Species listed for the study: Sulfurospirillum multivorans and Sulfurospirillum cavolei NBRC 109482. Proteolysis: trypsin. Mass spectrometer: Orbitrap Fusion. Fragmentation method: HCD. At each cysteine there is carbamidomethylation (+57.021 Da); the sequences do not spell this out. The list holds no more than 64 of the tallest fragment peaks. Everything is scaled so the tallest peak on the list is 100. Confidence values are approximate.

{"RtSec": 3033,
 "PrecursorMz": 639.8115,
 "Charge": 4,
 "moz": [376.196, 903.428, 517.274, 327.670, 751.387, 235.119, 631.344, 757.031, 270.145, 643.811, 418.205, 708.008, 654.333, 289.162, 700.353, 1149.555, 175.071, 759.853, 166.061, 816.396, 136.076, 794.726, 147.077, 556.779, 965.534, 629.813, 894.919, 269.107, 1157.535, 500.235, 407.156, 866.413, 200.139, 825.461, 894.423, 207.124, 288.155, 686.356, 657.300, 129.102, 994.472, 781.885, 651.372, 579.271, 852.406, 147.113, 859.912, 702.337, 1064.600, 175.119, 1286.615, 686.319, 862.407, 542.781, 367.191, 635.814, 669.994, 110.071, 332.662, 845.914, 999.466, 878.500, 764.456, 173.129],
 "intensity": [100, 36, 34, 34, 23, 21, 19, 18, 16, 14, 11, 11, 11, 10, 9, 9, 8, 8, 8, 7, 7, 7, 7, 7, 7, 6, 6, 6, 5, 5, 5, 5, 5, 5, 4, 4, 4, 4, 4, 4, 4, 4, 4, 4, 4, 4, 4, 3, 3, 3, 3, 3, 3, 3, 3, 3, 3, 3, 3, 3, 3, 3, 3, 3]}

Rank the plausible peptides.
SSLFNTDRIDHLYQDPHVENR [99%]

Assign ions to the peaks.
* 175.119 = y1
* 289.162 = y2
* 418.205 = y3
* 517.274 = y4
* 654.333 = y5
* 327.670 = y5++
* 751.387 = y6
* 376.196 = y6++
* 866.413 = y7
* 994.472 = y8
* 1157.535 = y9
* 579.271 = y9++
* 635.814 = y10++
* 669.994 = y16+++
* 708.008 = y17+++
* 757.031 = y18+++
* 794.726 = y19+++
* 175.071 = b2
* 288.155 = b3
* 1149.555 = b10
* 1286.615 = b11
* 643.811 = b11++
* 700.353 = b12++
* 781.885 = b13++
* 845.914 = b14++
* 903.428 = b15++
* 367.191 = y6-H2O++
* 270.145 = b3-H2O
* 894.423 = b15-H2O++
* 894.919 = b15-NH3++
* 147.077 = a2
* 207.124 = internal PH-CO
* 235.119 = internal PH
* 407.156 = internal YQD
* 110.071 = immonium H
* 136.076 = immonium Y

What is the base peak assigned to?
m/z 376.196 is identified as y6++, representing the last 6 residues (PHVENR), charge 2+.

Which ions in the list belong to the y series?
y1, y2, y3, y4, y5, y6, y7, y8, y9, y10, y16, y17, y18 and y19.

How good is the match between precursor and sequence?
The expected m/z is 639.8111, making the error +0.6 ppm.